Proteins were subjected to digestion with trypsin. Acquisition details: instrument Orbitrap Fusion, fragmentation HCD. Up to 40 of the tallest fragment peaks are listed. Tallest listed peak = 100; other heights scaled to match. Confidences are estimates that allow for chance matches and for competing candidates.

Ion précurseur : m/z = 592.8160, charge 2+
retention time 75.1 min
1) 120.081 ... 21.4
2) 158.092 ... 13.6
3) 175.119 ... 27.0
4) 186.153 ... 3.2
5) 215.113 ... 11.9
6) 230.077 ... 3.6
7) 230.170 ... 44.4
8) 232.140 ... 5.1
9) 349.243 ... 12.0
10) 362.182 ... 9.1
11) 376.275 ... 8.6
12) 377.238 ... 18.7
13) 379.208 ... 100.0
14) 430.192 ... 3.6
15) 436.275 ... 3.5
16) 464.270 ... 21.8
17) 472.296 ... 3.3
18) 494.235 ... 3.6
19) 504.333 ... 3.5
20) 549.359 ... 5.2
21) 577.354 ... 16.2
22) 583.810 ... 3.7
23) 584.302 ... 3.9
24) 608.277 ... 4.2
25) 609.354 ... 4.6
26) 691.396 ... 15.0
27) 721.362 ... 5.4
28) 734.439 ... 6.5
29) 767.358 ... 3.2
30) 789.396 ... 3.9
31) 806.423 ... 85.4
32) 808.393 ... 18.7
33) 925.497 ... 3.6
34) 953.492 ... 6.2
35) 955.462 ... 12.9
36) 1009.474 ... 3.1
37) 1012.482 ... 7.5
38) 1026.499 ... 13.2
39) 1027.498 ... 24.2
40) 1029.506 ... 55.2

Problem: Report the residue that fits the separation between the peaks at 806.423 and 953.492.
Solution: They sit 147.069 apart, and that matches phenylalanine (F) (residue mass 147.068).

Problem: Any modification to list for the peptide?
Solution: Yes, the peptide bears a TMT 6/10/11-plex tag on the N-terminus.

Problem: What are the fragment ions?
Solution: y1+ (175.119), y2+ (232.140), y3+ (379.208), y4+ (494.235), y5+ (608.277), y6+ (721.362), y7+ (808.393), b1+ (377.238), b2+ (464.270), b3+ (577.354), b4+ (691.396), b5+ (806.423), b6+ (953.492), y1-NH3+ (158.092), y2-NH3+ (215.113), y3-NH3+ (362.182), b5-NH3+ (789.396), a1+ (349.243), a2+ (436.275), a3+ (549.359), a6+ (925.497), precursor-H2O++ (583.810), precursor-NH3++ (584.302), int. ND (230.077), int. SLND (430.192), F immonium (120.081), tag ion (230.170)

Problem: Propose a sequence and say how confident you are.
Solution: {"[+229.1629]-FSLNDFGR": "99%"}

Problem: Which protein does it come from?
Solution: Cuticular protein 97Eb (Cpr97Eb, Q9VB81), residues 146 to 153.

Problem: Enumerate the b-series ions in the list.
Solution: b1, b2, b3, b4, b5 and b6.